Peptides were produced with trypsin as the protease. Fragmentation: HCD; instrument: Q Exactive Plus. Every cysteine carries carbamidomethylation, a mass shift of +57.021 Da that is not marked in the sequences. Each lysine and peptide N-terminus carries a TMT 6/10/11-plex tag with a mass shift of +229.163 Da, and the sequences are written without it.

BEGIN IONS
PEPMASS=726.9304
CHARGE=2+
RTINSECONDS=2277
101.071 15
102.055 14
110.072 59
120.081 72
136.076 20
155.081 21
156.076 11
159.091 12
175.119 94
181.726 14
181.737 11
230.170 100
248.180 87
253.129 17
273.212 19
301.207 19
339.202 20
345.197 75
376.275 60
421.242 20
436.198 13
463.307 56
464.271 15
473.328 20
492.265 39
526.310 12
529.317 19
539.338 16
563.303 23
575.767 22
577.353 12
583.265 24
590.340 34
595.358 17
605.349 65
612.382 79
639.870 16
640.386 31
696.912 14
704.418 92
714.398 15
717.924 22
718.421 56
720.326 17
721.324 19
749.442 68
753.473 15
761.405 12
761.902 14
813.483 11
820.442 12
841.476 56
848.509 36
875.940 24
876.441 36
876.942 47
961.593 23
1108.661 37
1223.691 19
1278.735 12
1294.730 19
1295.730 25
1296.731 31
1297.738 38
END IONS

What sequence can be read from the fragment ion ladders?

The precursor ion (m/z 726.9304, charge 2+) has a neutral mass of 1451.846 Da.

Take water plus a proton (19.018) as the start and read the y series from the C-terminus:
y1 175.119: +156.101 = R
y 612.382: +437.263 = a gap, not read here
y 749.442: +137.060 = H
y 848.509: +99.067 = V
y 961.593: +113.084 = L/I
y 1108.661: +147.068 = F
Subtracting the last y ion from MH+: 344.19 = D with the terminal +229.16

The b ladder begins at 1.007 (a proton) and is read from the N-terminus:
b1 345.197: +344.190 = D with the terminal +229.16
b2 492.265: +147.068 = F
b3 605.349: +113.084 = L/I
b4 704.418: +99.069 = V
b5 841.476: +137.058 = H
b 1278.735: +437.259 = a gap, not read here
Delta (MH+ - H2O - last b): 156.11 = R

That gives DFLVH<gap 437.259>R; these steps do not settle the rest. I and L are not distinguished.

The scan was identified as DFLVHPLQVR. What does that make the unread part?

437.259: PLQV, 437.264 by calculation
Total: 1451.845 Da calculated, 1451.846 Da from the precursor.

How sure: 0.99
Fragment matches: 175.119: y1, 612.382: y5, 749.442: y6, 848.509: y7, 961.593: y8, 1108.661: y9, 345.197: b1, 492.265: b2, 605.349: b3, 704.418: b4, 841.476: b5, 421.242: b5++, 526.310: b7++, 590.340: b8++, 1278.735: b9, 639.870: b9++, 595.358: y5-NH3, 464.271: a2, 577.353: a3, 813.483: a5, 717.924: precursor-H2O++, 718.421: precursor-NH3++, 339.202: int. PLQ, 101.071: immonium Q, 110.072: immonium H, 120.081: immonium F, 230.170: cleaved tag